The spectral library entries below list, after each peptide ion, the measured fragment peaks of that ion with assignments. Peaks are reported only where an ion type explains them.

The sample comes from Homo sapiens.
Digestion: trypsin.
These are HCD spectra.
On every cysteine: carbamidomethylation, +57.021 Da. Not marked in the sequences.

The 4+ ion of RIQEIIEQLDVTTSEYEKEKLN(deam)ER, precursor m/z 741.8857
136.075; 128 imm(Y) | 175.119; 282 y1 | 201.124; 102 internal-VT | 217.082; 100 internal-SE | 240.098; 190 internal-QE-H2O |
258.109; 99 internal-QE | 304.161; 770 y2 | 398.249; 108 b3 | 419.189; 108 y3 | 527.292; 469 b4 |
612.383; 101 a5 | 640.377; 999 b5 | 660.367; 102 y5 | 713.344; 153 y11²⁺ | 725.463; 150 a6 |
753.461; 744 b6 | 763.869; 229 y12²⁺ | 789.409; 164 y6 | 814.392; 503 y13²⁺ | 863.927; 210 y14²⁺ |
864.428; 361 y14²⁺ iso1 | 882.505; 459 b7 | 917.505; 126 y7 | 921.441; 474 y15²⁺ | 977.982; 193 y16²⁺ |
978.487; 262 y16²⁺ iso1 | 982.563; 104 a8 | 1010.564; 411 b8 | 1046.549; 131 y8 | 1209.602; 130 y9 |
1238.672; 165 b10 | 1425.687; 145 y11 | 1526.724; 102 y12
Confidence in the match: 0.99

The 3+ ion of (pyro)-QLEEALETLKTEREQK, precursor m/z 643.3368
129.102; 999 y1-H2O | 130.086; 135 y1-NH3 | 147.113; 328 y1 | 157.134; 246 internal-AL-CO | 185.129; 165 internal-AL |
187.144; 105 internal-TL-CO | 197.128; 894 a2 | 215.139; 128 internal-TL | 225.123; 442 b2 | 231.097; 120 internal-ET |
241.082; 297 internal-EE-H2O | 243.134; 163 internal-LE | 258.145; 108 y2-NH3 | 259.093; 297 internal-EE | 326.172; 147 a3 |
330.129; 105 internal-EEA | 344.181; 138 internal-LET | 354.166; 354 b3 | 459.753; 162 y7²⁺ | 483.208; 195 b4 |
516.296; 132 y8²⁺ | 554.244; 110 b5 | 557.816; 138 y9-H2O²⁺ | 560.314; 107 y4 | 566.819; 412 y9²⁺ |
622.334; 215 y10-H2O²⁺ | 631.341; 619 y10²⁺ | 679.369; 104 y11-NH3²⁺ | 687.883; 704 y11²⁺ | 723.401; 848 y12²⁺ |
778.918; 377 y13-H2O²⁺ | 787.922; 518 y13²⁺ | 790.405; 527 y6 | 843.440; 217 y14-H2O²⁺ | 852.443; 291 y14²⁺ |
918.501; 522 y7 | 1031.585; 211 y8 | 1114.624; 404 y9-H2O | 1132.635; 255 y9 | 1261.678; 139 y10
Confidence in the match: 0.99